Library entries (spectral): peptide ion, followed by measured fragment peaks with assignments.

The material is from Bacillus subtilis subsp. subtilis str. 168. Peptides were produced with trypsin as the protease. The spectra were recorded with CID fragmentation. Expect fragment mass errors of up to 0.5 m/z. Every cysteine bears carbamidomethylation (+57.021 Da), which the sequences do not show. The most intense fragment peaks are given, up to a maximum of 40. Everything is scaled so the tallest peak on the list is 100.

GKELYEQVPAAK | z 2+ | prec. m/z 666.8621
> (297.11,12) <b3-H2O>
> (315.23,11) <b3>
> (386.25,82) <y4>
> (387.31,10) <y4 isotope>
> (400.28,8) <a4>
> (410.42,8) <b4-H2O>
> (428.31,27) <b4>
> (485.30,22) <y5>
> (563.36,8) <a5>
> (573.59,9)
> (591.35,29) <b5>
> (592.38,8) <b5 isotope>
> (596.41,8) <y6-NH3>
> (613.51,26) <y6>
> (614.64,20)
> (615.37,9)
> (641.11,10)
> (644.79,14)
> (648.55,28)
> (649.42,26)
> (657.67,63) <p-H2O 2+>
> (658.42,27)
> (720.34,16) <b6>
> (742.47,70) <y7>
> (743.53,10) <y7 isotope>
> (848.49,15) <b7>
> (905.53,100) <y8>
> (906.61,26) <y8 isotope>
> (929.59,12) <b8-H2O>
> (930.57,10)
> (947.52,74) <b8>
> (948.60,22) <b8 isotope>
> (984.55,8)
> (1018.62,55) <y9>
> (1019.55,17) <y9 isotope>
> (1147.67,53) <y10>
> (1148.76,19) <y10 isotope>
> (1185.69,8)
> (1186.67,20) <b11>
> (1187.70,9) <b11 isotope>
Match probability: 99%

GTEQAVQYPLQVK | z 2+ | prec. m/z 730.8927
> (276.04,60)
> (418.22,5)
> (428.33,10)
> (430.25,6)
> (436.12,40)
> (455.17,38)
> (568.28,6) <b6-H2O>
> (584.41,28) <y5>
> (586.29,11) <b6>
> (643.32,6)
> (647.44,6)
> (656.43,9)
> (664.17,14)
> (665.30,9)
> (666.37,8)
> (678.24,5)
> (681.29,10)
> (686.46,19) <a7>
> (699.50,6)
> (704.16,6)
> (708.13,10)
> (712.58,38)
> (713.35,29)
> (714.38,14) <b7>
> (721.87,100) <p-H2O 2+>
> (747.54,31) <y6>
> (779.36,30)
> (780.39,11)
> (820.39,6)
> (866.55,8)
> (875.52,29) <y7>
> (877.45,20) <b8>
> (974.59,18) <y8>
> (1013.45,9)
> (1014.54,6)
> (1019.58,6)
> (1033.57,9)
> (1045.61,7) <y9>
> (1215.60,6) <b11>
> (1314.71,13) <b12>
Match probability: 99%

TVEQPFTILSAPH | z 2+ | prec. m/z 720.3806
> (253.10,6) <y2>
> (258.10,6)
> (324.23,6) <y3>
> (401.17,5)
> (411.23,11) <y4>
> (419.22,9)
> (458.22,11) <b4>
> (491.74,11) <y9 2+>
> (504.33,5)
> (514.26,14)
> (524.31,24) <y5>
> (532.27,24)
> (546.72,9)
> (555.63,8)
> (571.40,7)
> (582.22,9)
> (589.36,10)
> (611.67,8)
> (620.37,17) <y11 2+>
> (637.53,9) <y6>
> (680.32,6)
> (692.37,14)
> (698.15,10)
> (702.45,16) <b6>
> (703.40,5) <b6 isotope>
> (711.23,9) <p-H2O 2+>
> (738.46,7) <y7>
> (748.41,5)
> (805.55,5)
> (898.53,7) <b8-H2O>
> (916.45,11) <b8>
> (982.58,100) <y9>
> (983.37,4)
> (1011.69,5) <b9-H2O>
> (1029.62,7) <b9>
> (1049.57,19)
> (1110.75,10) <y10>
> (1116.76,8) <b10>
> (1163.66,4)
> (1239.79,13) <y11>
Match probability: 99%